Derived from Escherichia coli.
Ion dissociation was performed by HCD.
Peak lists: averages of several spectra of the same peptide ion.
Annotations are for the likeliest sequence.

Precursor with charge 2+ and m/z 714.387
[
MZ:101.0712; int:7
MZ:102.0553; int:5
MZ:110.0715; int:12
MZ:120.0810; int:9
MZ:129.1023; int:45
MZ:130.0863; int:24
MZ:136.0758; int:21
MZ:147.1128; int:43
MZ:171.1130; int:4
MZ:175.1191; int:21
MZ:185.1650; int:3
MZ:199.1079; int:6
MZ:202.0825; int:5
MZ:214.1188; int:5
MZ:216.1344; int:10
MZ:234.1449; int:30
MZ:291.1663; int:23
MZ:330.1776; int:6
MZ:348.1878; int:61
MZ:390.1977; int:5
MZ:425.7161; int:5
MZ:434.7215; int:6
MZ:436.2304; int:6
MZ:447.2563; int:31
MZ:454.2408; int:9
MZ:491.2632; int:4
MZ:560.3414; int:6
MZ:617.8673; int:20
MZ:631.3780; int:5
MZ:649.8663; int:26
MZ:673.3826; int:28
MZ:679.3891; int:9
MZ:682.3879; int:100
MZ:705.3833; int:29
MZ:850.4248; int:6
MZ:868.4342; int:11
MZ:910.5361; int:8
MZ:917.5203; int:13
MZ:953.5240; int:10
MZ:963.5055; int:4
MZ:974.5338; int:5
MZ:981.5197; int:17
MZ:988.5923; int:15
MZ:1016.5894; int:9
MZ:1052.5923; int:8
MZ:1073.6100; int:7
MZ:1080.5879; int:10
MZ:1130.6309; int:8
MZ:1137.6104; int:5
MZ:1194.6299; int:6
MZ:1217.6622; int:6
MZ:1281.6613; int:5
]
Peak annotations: a1+ 102.0553, y1-H2O+ 129.1023, y1-NH3+ 130.0863, y1+ 147.1128, int(VA) 171.1130, a2+ 199.1079, int(GGS) 202.0825, int(VGG) 214.1188, y2-H2O+ 216.1344, y2+ 234.1449, y3+ 291.1663, y4-H2O+ 330.1776, y4+ 348.1878, b7-H2O++ 390.1977, b8-H2O++ 425.7161, b8++ 434.7215, b4-H2O+ 436.2304, y5+ 447.2563, b4+ 454.2408, b9++ 491.2632, y6+ 560.3414, y13-CH4SO++ 617.8673, y7+ 631.3780, y13++ 649.8663, parent-CH4SO++ 682.3879, parent-H2O++ 705.3833, b8-H2O+ 850.4248, b8+ 868.4342, y10-CH4SO+ 910.5361, b9-CH4SO+ 917.5203, a9+ 953.5240, b9-H2O+ 963.5055, y10+ 974.5338, b9+ 981.5197, b10-CH4SO+ 1016.5894, a10+ 1052.5923, b11-CH4SO+ 1073.6100, b10+ 1080.5879, y11+ 1130.6309, b11+ 1137.6104, b12+ 1194.6299, b13-CH4SO+ 1217.6622, b13+ 1281.6613
Proposed sequence: EPARPM(ox)VAIVGGSK
Assignment confidence: confident, 99%
Mods: oxidation on M6
Monoisotopic mass: 1426.7602 Da
Intensity explained: 84%
Source protein: Phosphoglycerate kinase (pgk, P0A799)